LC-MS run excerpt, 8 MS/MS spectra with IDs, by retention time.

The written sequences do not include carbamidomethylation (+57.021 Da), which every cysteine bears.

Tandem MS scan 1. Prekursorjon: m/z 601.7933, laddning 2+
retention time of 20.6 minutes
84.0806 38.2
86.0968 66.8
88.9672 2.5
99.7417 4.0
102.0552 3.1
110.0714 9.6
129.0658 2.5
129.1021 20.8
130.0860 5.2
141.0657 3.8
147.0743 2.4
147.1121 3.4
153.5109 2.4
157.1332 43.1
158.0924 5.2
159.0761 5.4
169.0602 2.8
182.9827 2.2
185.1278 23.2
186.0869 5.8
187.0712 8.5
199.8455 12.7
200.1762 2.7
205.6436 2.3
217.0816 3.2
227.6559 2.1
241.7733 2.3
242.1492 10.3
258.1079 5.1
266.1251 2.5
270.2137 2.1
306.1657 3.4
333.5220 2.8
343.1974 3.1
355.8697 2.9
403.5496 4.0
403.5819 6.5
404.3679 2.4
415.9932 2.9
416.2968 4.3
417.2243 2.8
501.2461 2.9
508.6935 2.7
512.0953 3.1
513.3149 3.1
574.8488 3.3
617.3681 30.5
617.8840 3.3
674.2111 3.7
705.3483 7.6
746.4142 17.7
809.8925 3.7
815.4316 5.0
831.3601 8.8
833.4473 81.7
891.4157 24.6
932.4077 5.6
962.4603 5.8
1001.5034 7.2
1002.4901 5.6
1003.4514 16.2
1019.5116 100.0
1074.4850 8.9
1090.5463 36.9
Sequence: KAATSYYNER
ID confidence: fairly confident
Also possible: none
Explained intensity: 12%; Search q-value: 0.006; Measured neutral mass: 1201.572 Da; Order not shown by the fragments: S5-R10
Marked peaks:
84.0806 38.2 = immonium K-NH3
86.0968 66.8 = none
88.9672 2.5 = none
99.7417 4.0 = none
102.0552 3.1 = immonium E
110.0714 9.6 = none
129.0658 2.5 = none
129.1021 20.8 = none
130.0860 5.2 = none
141.0657 3.8 = none
147.0743 2.4 = none
147.1121 3.4 = none
153.5109 2.4 = none
157.1332 43.1 = none
158.0924 5.2 = y1-NH3
159.0761 5.4 = none
169.0602 2.8 = none
182.9827 2.2 = none
185.1278 23.2 = none
186.0869 5.8 = none
187.0712 8.5 = none
199.8455 12.7 = none
200.1762 2.7 = none
205.6436 2.3 = none
217.0816 3.2 = none
227.6559 2.1 = none
241.7733 2.3 = none
242.1492 10.3 = none
258.1079 5.1 = none
266.1251 2.5 = none
270.2137 2.1 = none
306.1657 3.4 = none
333.5220 2.8 = none
343.1974 3.1 = none
355.8697 2.9 = none
403.5496 4.0 = none
403.5819 6.5 = none
404.3679 2.4 = none
415.9932 2.9 = none
416.2968 4.3 = none
417.2243 2.8 = none
501.2461 2.9 = none
508.6935 2.7 = none
512.0953 3.1 = none
513.3149 3.1 = none
574.8488 3.3 = none
617.3681 30.5 = none
617.8840 3.3 = none
674.2111 3.7 = none
705.3483 7.6 = none
746.4142 17.7 = none
809.8925 3.7 = none
815.4316 5.0 = none
831.3601 8.8 = y6
833.4473 81.7 = none
891.4157 24.6 = none
932.4077 5.6 = y7
962.4603 5.8 = none
1001.5034 7.2 = none
1002.4901 5.6 = none
1003.4514 16.2 = y8
1019.5116 100.0 = none
1074.4850 8.9 = y9
1090.5463 36.9 = none
Another precursor seems to contribute: LAGESESNLRK (2+), giving y1 = 147.1121, b2 = 185.1278, b3 = 242.1492, y3 = 416.2968, y6 = 746.4142, y7 = 833.4473, y9 = 1019.5116, y10 = 1090.5463

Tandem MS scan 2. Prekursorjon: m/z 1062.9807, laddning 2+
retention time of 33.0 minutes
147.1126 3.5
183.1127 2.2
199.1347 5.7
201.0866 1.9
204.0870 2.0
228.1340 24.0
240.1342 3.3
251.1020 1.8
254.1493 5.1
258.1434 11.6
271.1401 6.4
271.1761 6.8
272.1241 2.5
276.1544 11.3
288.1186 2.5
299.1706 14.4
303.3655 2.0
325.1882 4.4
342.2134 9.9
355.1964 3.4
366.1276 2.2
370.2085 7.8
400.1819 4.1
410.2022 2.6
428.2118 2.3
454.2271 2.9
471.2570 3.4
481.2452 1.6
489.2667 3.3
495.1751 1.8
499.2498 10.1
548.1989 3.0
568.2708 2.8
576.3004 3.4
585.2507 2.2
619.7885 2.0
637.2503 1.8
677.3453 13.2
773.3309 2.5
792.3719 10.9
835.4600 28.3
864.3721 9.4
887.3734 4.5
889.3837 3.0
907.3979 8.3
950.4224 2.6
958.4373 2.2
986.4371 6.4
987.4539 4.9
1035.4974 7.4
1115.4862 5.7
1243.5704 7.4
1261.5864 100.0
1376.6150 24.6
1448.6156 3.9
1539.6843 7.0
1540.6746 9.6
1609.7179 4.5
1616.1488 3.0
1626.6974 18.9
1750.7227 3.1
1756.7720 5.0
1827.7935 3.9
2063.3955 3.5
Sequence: AGVAAESYDPEKDDTSNVEK
ID confidence: confident
Also possible: none
Explained intensity: 74%; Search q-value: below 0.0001; From protein: cAMP-dependent protein kinase type II regulatory subunit (G4LV34); Residues: 78-97; Measured neutral mass: 2123.947 Da; Order not shown by the fragments: A1-V3, P10-E11
Marked peaks:
147.1126 3.5 = y1
183.1127 2.2 = none
199.1347 5.7 = none
201.0866 1.9 = AE internal
204.0870 2.0 = none
228.1340 24.0 = b3
240.1342 3.3 = none
251.1020 1.8 = SY internal
254.1493 5.1 = none
258.1434 11.6 = y2-H2O
271.1401 6.4 = none
271.1761 6.8 = a4
272.1241 2.5 = AAE internal
276.1544 11.3 = y2
288.1186 2.5 = AES internal
299.1706 14.4 = b4
303.3655 2.0 = none
325.1882 4.4 = none
342.2134 9.9 = a5
355.1964 3.4 = PEK internal
366.1276 2.2 = SYD internal
370.2085 7.8 = b5
400.1819 4.1 = none
410.2022 2.6 = none
428.2118 2.3 = none
454.2271 2.9 = none
471.2570 3.4 = y4-H2O
481.2452 1.6 = none
489.2667 3.3 = y4
495.1751 1.8 = ESYD internal
499.2498 10.1 = b6
548.1989 3.0 = none
568.2708 2.8 = b7-H2O
576.3004 3.4 = y5
585.2507 2.2 = PEKDD internal
619.7885 2.0 = none
637.2503 1.8 = none
677.3453 13.2 = y6
773.3309 2.5 = none
792.3719 10.9 = y7
835.4600 28.3 = none
864.3721 9.4 = b9
887.3734 4.5 = none
889.3837 3.0 = y8-H2O
907.3979 8.3 = y8
950.4224 2.6 = none
958.4373 2.2 = none
986.4371 6.4 = none
987.4539 4.9 = none
1035.4974 7.4 = y9
1115.4862 5.7 = none
1243.5704 7.4 = y11-H2O
1261.5864 100.0 = y11
1376.6150 24.6 = y12
1448.6156 3.9 = b14
1539.6843 7.0 = y13
1540.6746 9.6 = y13 M+1
1609.7179 4.5 = none
1616.1488 3.0 = none
1626.6974 18.9 = y14
1750.7227 3.1 = b17
1756.7720 5.0 = none
1827.7935 3.9 = none
2063.3955 3.5 = none

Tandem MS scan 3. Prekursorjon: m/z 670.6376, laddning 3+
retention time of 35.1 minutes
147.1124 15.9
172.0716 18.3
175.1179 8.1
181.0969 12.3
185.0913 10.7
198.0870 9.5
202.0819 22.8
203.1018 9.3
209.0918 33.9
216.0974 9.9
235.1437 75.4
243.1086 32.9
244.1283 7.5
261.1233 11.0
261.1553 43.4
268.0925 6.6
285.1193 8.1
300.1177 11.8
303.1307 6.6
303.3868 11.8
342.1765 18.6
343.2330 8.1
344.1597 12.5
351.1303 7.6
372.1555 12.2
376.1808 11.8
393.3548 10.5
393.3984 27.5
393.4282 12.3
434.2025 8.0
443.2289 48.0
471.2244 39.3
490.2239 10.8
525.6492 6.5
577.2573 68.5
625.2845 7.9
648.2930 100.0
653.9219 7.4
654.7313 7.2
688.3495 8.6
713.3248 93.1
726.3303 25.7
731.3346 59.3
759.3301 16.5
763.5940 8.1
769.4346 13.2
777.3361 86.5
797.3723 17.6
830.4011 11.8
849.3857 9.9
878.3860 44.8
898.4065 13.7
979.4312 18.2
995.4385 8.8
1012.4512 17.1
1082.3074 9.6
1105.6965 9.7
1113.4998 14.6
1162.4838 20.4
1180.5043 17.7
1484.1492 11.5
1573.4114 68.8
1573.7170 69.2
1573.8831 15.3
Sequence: EPYVGNAVSNTTEASNDNK
ID confidence: confident
Also possible: none
Explained intensity: 58%; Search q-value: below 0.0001; From protein: dihydropyrimidinase (A0A3Q0KI64); Residues: 517-535; Measured neutral mass: 2008.891 Da; Order not shown by the fragments: E1-A7, S9-N10
Marked peaks:
147.1124 15.9 = y1
172.0716 18.3 = GN internal
175.1179 8.1 = none
181.0969 12.3 = none
185.0913 10.7 = TT-H2O internal
198.0870 9.5 = NT-H2O internal
202.0819 22.8 = SN internal
203.1018 9.3 = TT internal
209.0918 33.9 = b2-H2O
216.0974 9.9 = NT internal
235.1437 75.4 = none
243.1086 32.9 = GNA internal
244.1283 7.5 = y2-NH3
261.1233 11.0 = PY internal
261.1553 43.4 = y2
268.0925 6.6 = none
285.1193 8.1 = SNT-H2O internal
300.1177 11.8 = none
303.1307 6.6 = SNT internal
303.3868 11.8 = none
342.1765 18.6 = VGNA internal
343.2330 8.1 = none
344.1597 12.5 = none
351.1303 7.6 = none
372.1555 12.2 = b3-H2O
376.1808 11.8 = y3
393.3548 10.5 = none
393.3984 27.5 = none
393.4282 12.3 = none
434.2025 8.0 = YVGN internal
443.2289 48.0 = none
471.2244 39.3 = b4-H2O
490.2239 10.8 = y4
525.6492 6.5 = none
577.2573 68.5 = y5
625.2845 7.9 = none
648.2930 100.0 = y6
653.9219 7.4 = none
654.7313 7.2 = none
688.3495 8.6 = none
713.3248 93.1 = b7-H2O
726.3303 25.7 = none
731.3346 59.3 = b7
759.3301 16.5 = y7-H2O
763.5940 8.1 = none
769.4346 13.2 = none
777.3361 86.5 = y7
797.3723 17.6 = none
830.4011 11.8 = b8
849.3857 9.9 = none
878.3860 44.8 = y8
898.4065 13.7 = none
979.4312 18.2 = y9
995.4385 8.8 = none
1012.4512 17.1 = none
1082.3074 9.6 = none
1105.6965 9.7 = none
1113.4998 14.6 = none
1162.4838 20.4 = none
1180.5043 17.7 = y11
1484.1492 11.5 = none
1573.4114 68.8 = none
1573.7170 69.2 = none
1573.8831 15.3 = none
Another precursor seems to contribute: LNTNTATDDFTK (2+), giving y5 = 625.2845, y6 = 726.3303, y9 = 1012.4512, y10 = 1113.4998

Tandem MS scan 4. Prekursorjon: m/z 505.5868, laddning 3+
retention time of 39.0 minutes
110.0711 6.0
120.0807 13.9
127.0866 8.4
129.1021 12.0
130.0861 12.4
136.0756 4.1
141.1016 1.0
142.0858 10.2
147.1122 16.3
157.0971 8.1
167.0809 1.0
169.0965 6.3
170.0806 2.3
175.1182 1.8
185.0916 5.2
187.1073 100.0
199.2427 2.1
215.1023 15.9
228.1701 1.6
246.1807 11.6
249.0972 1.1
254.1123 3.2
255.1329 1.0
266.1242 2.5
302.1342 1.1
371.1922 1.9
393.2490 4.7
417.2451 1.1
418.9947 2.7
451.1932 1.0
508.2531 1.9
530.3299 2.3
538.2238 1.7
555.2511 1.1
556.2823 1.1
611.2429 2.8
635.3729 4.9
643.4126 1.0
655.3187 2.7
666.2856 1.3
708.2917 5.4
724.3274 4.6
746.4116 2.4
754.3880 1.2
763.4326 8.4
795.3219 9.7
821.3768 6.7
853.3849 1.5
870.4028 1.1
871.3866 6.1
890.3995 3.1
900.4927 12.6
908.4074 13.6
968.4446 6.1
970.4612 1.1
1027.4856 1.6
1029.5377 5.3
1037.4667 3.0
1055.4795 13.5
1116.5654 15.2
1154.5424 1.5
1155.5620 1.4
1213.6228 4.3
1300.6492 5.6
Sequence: DVSPSEHQELFVK
ID confidence: confident
Also possible: none
Explained intensity: 68%; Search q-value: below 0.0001; From protein: Serine/threonine protein phosphatase 2A regulatory subunit (G4V7Y4); Residues: 47-59; Measured neutral mass: 1513.739 Da; Order not shown by the fragments: D1-V2, E9-L10
Marked peaks:
110.0711 6.0 = immonium H
120.0807 13.9 = immonium F
127.0866 8.4 = none
129.1021 12.0 = y1-H2O
130.0861 12.4 = y1-NH3
136.0756 4.1 = none
141.1016 1.0 = none
142.0858 10.2 = none
147.1122 16.3 = y1
157.0971 8.1 = SP-CO internal
167.0809 1.0 = SP-H2O internal
169.0965 6.3 = none
170.0806 2.3 = none
175.1182 1.8 = none
185.0916 5.2 = SP internal
187.1073 100.0 = a2
199.2427 2.1 = none
215.1023 15.9 = b2
228.1701 1.6 = y2-H2O
246.1807 11.6 = y2
249.0972 1.1 = none
254.1123 3.2 = none
255.1329 1.0 = none
266.1242 2.5 = HQ internal
302.1342 1.1 = b3
371.1922 1.9 = QEL internal
393.2490 4.7 = y3
417.2451 1.1 = none
418.9947 2.7 = none
451.1932 1.0 = PSEH internal
508.2531 1.9 = HQEL internal
530.3299 2.3 = none
538.2238 1.7 = none
555.2511 1.1 = none
556.2823 1.1 = none
611.2429 2.8 = none
635.3729 4.9 = y5
643.4126 1.0 = none
655.3187 2.7 = none
666.2856 1.3 = none
708.2917 5.4 = PSEHQE internal
724.3274 4.6 = none
746.4116 2.4 = y6-NH3
754.3880 1.2 = none
763.4326 8.4 = y6
795.3219 9.7 = none
821.3768 6.7 = none
853.3849 1.5 = none
870.4028 1.1 = none
871.3866 6.1 = none
890.3995 3.1 = none
900.4927 12.6 = y7
908.4074 13.6 = none
968.4446 6.1 = none
970.4612 1.1 = none
1027.4856 1.6 = none
1029.5377 5.3 = y8
1037.4667 3.0 = none
1055.4795 13.5 = none
1116.5654 15.2 = y9
1154.5424 1.5 = none
1155.5620 1.4 = none
1213.6228 4.3 = y10
1300.6492 5.6 = y11

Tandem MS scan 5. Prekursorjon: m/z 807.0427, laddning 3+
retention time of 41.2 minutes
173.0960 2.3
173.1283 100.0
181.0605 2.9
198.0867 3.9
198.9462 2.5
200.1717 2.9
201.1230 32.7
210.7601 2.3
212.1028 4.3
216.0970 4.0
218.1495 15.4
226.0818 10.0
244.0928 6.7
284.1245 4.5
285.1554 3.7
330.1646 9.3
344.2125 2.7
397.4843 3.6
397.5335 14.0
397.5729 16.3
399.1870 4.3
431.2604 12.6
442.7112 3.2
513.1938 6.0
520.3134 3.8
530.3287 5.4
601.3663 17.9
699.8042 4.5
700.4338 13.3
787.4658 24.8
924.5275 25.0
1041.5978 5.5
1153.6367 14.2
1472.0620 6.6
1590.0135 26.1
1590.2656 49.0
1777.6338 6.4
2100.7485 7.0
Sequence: SIENPADNDM[+15.9949]YTQHSVAVNVAK
ID confidence: fairly confident
Also possible: none
Explained intensity: 65%; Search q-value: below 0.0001; From protein: WD-repeat protein, putative (A0A3Q0KHR2); Residues: 43-64; Measured neutral mass: 2418.106 Da; Order not shown by the fragments: S1-I2, N4-Y11, T12-Q13, N19-V20, A21-K22
Marked peaks:
173.0960 2.3 = none
173.1283 100.0 = a2
181.0605 2.9 = none
198.0867 3.9 = none
198.9462 2.5 = none
200.1717 2.9 = none
201.1230 32.7 = b2
210.7601 2.3 = none
212.1028 4.3 = NP internal
216.0970 4.0 = EN-CO internal
218.1495 15.4 = y2
226.0818 10.0 = EN-H2O internal
244.0928 6.7 = EN internal
284.1245 4.5 = PAD internal
285.1554 3.7 = AVN internal
330.1646 9.3 = b3
344.2125 2.7 = none
397.4843 3.6 = none
397.5335 14.0 = none
397.5729 16.3 = none
399.1870 4.3 = none
431.2604 12.6 = y4
442.7112 3.2 = none
513.1938 6.0 = PADND internal
520.3134 3.8 = none
530.3287 5.4 = y5
601.3663 17.9 = y6
699.8042 4.5 = none
700.4338 13.3 = y7
787.4658 24.8 = y8
924.5275 25.0 = y9
1041.5978 5.5 = none
1153.6367 14.2 = y11
1472.0620 6.6 = none
1590.0135 26.1 = none
1590.2656 49.0 = none
1777.6338 6.4 = none
2100.7485 7.0 = none

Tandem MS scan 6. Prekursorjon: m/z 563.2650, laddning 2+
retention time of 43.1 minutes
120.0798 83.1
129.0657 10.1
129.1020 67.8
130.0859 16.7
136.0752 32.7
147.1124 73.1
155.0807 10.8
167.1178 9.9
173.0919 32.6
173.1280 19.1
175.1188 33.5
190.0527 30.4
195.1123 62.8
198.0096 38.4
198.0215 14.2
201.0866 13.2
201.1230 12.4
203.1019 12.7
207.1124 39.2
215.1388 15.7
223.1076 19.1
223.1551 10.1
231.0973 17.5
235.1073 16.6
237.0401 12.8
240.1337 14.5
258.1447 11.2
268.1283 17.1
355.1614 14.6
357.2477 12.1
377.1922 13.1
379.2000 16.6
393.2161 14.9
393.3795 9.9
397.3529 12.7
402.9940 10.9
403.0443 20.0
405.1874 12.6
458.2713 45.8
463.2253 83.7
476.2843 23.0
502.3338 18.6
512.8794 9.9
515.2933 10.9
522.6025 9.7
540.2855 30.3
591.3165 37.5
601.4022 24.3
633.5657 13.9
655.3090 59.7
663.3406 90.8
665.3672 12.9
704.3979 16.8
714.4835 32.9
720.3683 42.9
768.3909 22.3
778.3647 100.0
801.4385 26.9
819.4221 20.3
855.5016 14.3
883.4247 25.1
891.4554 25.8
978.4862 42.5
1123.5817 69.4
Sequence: AGNDLDFM[+15.9949]VK
ID confidence: confident
Also possible: none
Explained intensity: 28%; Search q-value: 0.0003; Measured neutral mass: 1124.515 Da; Order not shown by the fragments: A1-G2, M8-V9
Marked peaks:
120.0798 83.1 = immonium F
129.0657 10.1 = b2
129.1020 67.8 = y1-H2O
130.0859 16.7 = y1-NH3
136.0752 32.7 = none
147.1124 73.1 = y1
155.0807 10.8 = none
167.1178 9.9 = none
173.0919 32.6 = none
173.1280 19.1 = none
175.1188 33.5 = none
190.0527 30.4 = none
195.1123 62.8 = none
198.0096 38.4 = none
198.0215 14.2 = none
201.0866 13.2 = none
201.1230 12.4 = none
203.1019 12.7 = none
207.1124 39.2 = none
215.1388 15.7 = none
223.1076 19.1 = none
223.1551 10.1 = none
231.0973 17.5 = none
235.1073 16.6 = none
237.0401 12.8 = none
240.1337 14.5 = none
258.1447 11.2 = none
268.1283 17.1 = none
355.1614 14.6 = none
357.2477 12.1 = none
377.1922 13.1 = none
379.2000 16.6 = none
393.2161 14.9 = y3
393.3795 9.9 = none
397.3529 12.7 = none
402.9940 10.9 = none
403.0443 20.0 = none
405.1874 12.6 = none
458.2713 45.8 = none
463.2253 83.7 = none
476.2843 23.0 = y4-CH4SO
502.3338 18.6 = none
512.8794 9.9 = none
515.2933 10.9 = none
522.6025 9.7 = none
540.2855 30.3 = y4
591.3165 37.5 = y5-CH4SO
601.4022 24.3 = none
633.5657 13.9 = none
655.3090 59.7 = y5
663.3406 90.8 = none
665.3672 12.9 = none
704.3979 16.8 = y6-CH4SO
714.4835 32.9 = none
720.3683 42.9 = none
768.3909 22.3 = y6
778.3647 100.0 = none
801.4385 26.9 = none
819.4221 20.3 = y7-CH4SO
855.5016 14.3 = none
883.4247 25.1 = y7
891.4554 25.8 = none
978.4862 42.5 = none
1123.5817 69.4 = none

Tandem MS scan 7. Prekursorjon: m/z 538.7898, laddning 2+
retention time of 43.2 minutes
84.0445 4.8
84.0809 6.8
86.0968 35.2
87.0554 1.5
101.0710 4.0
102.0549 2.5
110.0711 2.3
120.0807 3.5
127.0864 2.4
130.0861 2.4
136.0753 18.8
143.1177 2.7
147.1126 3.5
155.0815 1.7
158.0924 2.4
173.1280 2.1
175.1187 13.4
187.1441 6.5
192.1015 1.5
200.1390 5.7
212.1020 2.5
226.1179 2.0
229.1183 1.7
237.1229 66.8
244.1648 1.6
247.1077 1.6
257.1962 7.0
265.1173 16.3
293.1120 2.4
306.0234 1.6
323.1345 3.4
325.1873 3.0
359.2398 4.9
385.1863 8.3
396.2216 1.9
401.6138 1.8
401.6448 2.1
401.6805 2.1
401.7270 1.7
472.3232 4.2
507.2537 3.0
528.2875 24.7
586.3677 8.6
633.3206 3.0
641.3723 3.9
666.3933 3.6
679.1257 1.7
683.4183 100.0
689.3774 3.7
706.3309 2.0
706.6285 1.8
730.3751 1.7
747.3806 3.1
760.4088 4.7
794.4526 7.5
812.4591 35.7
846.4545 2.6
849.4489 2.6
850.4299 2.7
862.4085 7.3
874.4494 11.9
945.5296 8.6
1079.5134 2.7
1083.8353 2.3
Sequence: TYEPNLALR
ID confidence: confident
Also possible: none
Explained intensity: 66%; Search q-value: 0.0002; From protein: Pentatricopeptide repeat-containing protein (A0A3Q0KQE9); Residues: 47-55; Measured neutral mass: 1075.565 Da; Order not shown by the fragments: T1-Y2, A7-L8
Marked peaks:
84.0445 4.8 = immonium E-H2O
84.0809 6.8 = none
86.0968 35.2 = immonium L/I
87.0554 1.5 = immonium N
101.0710 4.0 = none
102.0549 2.5 = immonium E
110.0711 2.3 = none
120.0807 3.5 = none
127.0864 2.4 = none
130.0861 2.4 = none
136.0753 18.8 = immonium Y
143.1177 2.7 = none
147.1126 3.5 = none
155.0815 1.7 = none
158.0924 2.4 = y1-NH3
173.1280 2.1 = none
175.1187 13.4 = y1
187.1441 6.5 = none
192.1015 1.5 = none
200.1390 5.7 = none
212.1020 2.5 = PN internal
226.1179 2.0 = none
229.1183 1.7 = none
237.1229 66.8 = a2
244.1648 1.6 = none
247.1077 1.6 = b2-H2O
257.1962 7.0 = none
265.1173 16.3 = b2
293.1120 2.4 = YE internal
306.0234 1.6 = none
323.1345 3.4 = none
325.1873 3.0 = PNL internal
359.2398 4.9 = y3
385.1863 8.3 = none
396.2216 1.9 = PNLA internal
401.6138 1.8 = none
401.6448 2.1 = none
401.6805 2.1 = none
401.7270 1.7 = none
472.3232 4.2 = y4
507.2537 3.0 = none
528.2875 24.7 = none
586.3677 8.6 = y5
633.3206 3.0 = none
641.3723 3.9 = none
666.3933 3.6 = y6-NH3
679.1257 1.7 = none
683.4183 100.0 = y6
689.3774 3.7 = none
706.3309 2.0 = none
706.6285 1.8 = none
730.3751 1.7 = none
747.3806 3.1 = none
760.4088 4.7 = none
794.4526 7.5 = y7-H2O
812.4591 35.7 = y7
846.4545 2.6 = none
849.4489 2.6 = none
850.4299 2.7 = none
862.4085 7.3 = none
874.4494 11.9 = none
945.5296 8.6 = none
1079.5134 2.7 = none
1083.8353 2.3 = none

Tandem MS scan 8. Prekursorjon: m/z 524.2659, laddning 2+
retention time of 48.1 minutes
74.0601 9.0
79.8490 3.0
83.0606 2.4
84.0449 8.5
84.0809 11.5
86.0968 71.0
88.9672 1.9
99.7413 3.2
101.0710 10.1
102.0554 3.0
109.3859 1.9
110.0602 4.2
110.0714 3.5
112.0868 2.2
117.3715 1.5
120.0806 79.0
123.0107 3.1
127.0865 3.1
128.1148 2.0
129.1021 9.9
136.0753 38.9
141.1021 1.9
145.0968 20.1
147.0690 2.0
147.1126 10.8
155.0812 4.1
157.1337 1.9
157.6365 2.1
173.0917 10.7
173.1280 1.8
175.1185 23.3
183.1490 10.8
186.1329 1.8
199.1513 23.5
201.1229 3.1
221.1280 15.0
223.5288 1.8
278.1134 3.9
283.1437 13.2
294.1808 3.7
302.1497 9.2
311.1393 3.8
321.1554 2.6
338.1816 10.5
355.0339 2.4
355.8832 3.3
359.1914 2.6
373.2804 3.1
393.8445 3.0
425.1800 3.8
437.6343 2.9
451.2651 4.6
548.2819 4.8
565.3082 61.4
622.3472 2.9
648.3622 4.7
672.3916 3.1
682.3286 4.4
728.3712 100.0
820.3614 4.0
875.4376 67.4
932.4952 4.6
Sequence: ATFYNLYR
ID confidence: confident
Also possible: none
Explained intensity: 74%; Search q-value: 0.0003; Measured neutral mass: 1046.517 Da; Order not shown by the fragments: A1-T2
Marked peaks:
74.0601 9.0 = immonium T
79.8490 3.0 = none
83.0606 2.4 = none
84.0449 8.5 = none
84.0809 11.5 = none
86.0968 71.0 = immonium L/I
88.9672 1.9 = none
99.7413 3.2 = none
101.0710 10.1 = none
102.0554 3.0 = none
109.3859 1.9 = none
110.0602 4.2 = none
110.0714 3.5 = none
112.0868 2.2 = immonium R-NH3
117.3715 1.5 = none
120.0806 79.0 = immonium F
123.0107 3.1 = none
127.0865 3.1 = none
128.1148 2.0 = none
129.1021 9.9 = none
136.0753 38.9 = immonium Y
141.1021 1.9 = none
145.0968 20.1 = a2
147.0690 2.0 = none
147.1126 10.8 = none
155.0812 4.1 = b2-H2O
157.1337 1.9 = none
157.6365 2.1 = none
173.0917 10.7 = b2
173.1280 1.8 = none
175.1185 23.3 = y1
183.1490 10.8 = none
186.1329 1.8 = none
199.1513 23.5 = none
201.1229 3.1 = none
221.1280 15.0 = none
223.5288 1.8 = none
278.1134 3.9 = YN internal
283.1437 13.2 = FY-CO internal
294.1808 3.7 = none
302.1497 9.2 = b3-H2O
311.1393 3.8 = FY internal
321.1554 2.6 = y2-NH3
338.1816 10.5 = y2
355.0339 2.4 = none
355.8832 3.3 = none
359.1914 2.6 = none
373.2804 3.1 = none
393.8445 3.0 = none
425.1800 3.8 = FYN internal
437.6343 2.9 = none
451.2651 4.6 = y3
548.2819 4.8 = y4-NH3
565.3082 61.4 = y4
622.3472 2.9 = none
648.3622 4.7 = none
672.3916 3.1 = none
682.3286 4.4 = none
728.3712 100.0 = y5
820.3614 4.0 = none
875.4376 67.4 = y6
932.4952 4.6 = none

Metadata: This one is from Schistosoma mansoni. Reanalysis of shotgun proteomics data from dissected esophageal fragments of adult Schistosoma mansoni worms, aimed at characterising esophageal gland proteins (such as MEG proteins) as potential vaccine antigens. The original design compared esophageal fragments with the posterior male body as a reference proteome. Recorded for this sample: material: esophageal fragment of adult worm; time: adult, 45 days after mouse infection. The peptides come from proteins digested with trypsin. Instrument used: Q Exactive HF.